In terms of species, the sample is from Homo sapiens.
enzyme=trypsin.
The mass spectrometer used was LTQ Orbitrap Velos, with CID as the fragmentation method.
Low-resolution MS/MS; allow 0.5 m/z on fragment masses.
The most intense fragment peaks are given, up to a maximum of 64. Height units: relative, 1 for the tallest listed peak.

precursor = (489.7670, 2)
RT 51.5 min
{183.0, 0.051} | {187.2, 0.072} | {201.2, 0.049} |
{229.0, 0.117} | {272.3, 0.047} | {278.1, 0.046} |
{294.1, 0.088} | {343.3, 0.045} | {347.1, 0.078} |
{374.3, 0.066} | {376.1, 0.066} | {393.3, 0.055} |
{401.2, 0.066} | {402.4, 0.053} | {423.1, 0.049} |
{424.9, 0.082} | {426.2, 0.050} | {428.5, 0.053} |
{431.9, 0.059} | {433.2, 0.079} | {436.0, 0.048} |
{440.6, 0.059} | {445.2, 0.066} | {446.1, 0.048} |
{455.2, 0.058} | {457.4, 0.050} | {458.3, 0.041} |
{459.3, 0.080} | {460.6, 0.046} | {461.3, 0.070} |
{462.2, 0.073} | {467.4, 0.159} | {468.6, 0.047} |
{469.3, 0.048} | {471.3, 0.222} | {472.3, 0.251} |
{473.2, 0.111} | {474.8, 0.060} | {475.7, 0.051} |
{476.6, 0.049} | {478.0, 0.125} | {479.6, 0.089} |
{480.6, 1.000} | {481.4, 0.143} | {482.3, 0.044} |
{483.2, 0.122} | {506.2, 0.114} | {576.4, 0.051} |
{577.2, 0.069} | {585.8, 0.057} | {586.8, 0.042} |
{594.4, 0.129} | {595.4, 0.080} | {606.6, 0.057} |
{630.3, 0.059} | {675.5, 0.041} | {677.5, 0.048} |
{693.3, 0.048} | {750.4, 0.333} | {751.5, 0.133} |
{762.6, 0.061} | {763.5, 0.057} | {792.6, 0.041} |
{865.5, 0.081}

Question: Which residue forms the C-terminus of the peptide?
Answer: Lysine, symbol K.

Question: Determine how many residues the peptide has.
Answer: It has 9 residues.

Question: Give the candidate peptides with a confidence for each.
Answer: {"LDGSNVVFK": 0.98}

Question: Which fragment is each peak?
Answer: y2 294.1; y3 393.3; y6 693.3; y7 750.4; y8 865.5; b2 229.0; b5-H2O 469.3; a2 201.2; precursor-H2O 2+ 480.6; y7 isotope 751.5